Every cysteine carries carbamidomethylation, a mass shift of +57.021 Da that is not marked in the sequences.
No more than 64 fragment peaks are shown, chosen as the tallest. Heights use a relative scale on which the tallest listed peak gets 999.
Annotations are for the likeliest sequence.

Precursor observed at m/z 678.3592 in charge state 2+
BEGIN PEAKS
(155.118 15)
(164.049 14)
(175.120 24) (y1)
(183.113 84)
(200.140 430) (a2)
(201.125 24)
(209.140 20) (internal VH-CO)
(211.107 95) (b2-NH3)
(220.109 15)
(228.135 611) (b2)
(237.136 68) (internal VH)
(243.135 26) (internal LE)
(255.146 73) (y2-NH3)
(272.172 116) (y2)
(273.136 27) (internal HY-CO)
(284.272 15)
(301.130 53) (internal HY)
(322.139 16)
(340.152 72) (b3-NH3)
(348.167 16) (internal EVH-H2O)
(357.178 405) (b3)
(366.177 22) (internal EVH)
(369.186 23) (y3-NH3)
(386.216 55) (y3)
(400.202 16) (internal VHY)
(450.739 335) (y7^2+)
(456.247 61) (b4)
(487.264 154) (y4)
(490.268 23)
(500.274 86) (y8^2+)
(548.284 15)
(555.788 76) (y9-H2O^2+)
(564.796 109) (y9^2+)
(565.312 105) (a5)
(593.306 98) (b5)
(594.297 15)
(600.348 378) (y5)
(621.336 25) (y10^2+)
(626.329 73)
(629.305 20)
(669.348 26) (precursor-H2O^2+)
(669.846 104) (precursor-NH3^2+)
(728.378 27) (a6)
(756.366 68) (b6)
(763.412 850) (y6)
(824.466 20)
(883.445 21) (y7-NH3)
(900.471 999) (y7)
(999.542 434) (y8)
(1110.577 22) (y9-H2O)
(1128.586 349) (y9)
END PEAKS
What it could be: {"NLEVHYLTNPR": 0.99}
Calculated monoisotopic mass: 1354.6993 Da | Order not shown by the fragments: none

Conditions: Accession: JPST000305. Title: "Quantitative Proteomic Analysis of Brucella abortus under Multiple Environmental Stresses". Sample from Brucella abortus. Sample details: strain: 104-M; material: cells. The digesting enzyme was trypsin. What were the spectra measured on? Q Exactive.